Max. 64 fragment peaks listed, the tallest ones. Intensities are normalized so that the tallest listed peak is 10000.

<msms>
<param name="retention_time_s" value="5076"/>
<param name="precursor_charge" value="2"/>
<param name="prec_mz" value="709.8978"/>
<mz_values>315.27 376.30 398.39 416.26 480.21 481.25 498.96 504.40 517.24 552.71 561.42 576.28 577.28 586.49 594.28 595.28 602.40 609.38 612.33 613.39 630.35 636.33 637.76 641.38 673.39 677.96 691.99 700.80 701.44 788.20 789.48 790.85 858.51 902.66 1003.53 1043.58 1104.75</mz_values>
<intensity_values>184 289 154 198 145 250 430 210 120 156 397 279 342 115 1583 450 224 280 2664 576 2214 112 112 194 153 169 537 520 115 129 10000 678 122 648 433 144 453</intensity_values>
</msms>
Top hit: NSLTTLPMGGAK[+229.1629], probability 0.99
Calculated mass: 1417.7802 Da
Mass error: +0.6 ppm
Share of listed intensity explained: 71%
Bonds covered: 8 of 11
Order not fixed by the main ion series: N1-S2, P7-M8, G10-A11
Matched peaks:
y6: 789.48
b6-H2O: 612.33
b6: 630.35
y7: 902.66
y9: 1104.75
y8: 1003.53
y4: 561.42
y1: 376.30
y10 2+: 609.38
a6: 602.40
y3: 504.40
b4: 416.26
b11: 1043.58
b8: 858.51

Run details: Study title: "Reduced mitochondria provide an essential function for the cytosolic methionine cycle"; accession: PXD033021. In terms of species, the sample is from Paratrimastix pyriformis. Recorded for this sample: material: cells; tmt channels: differential centrifugation subcellular fractions (LOPIT). Digestion of the proteins employed trypsin. Run on Orbitrap Fusion, fragmented with CID. Fragment masses are of low resolution, good to about 0.5 m/z.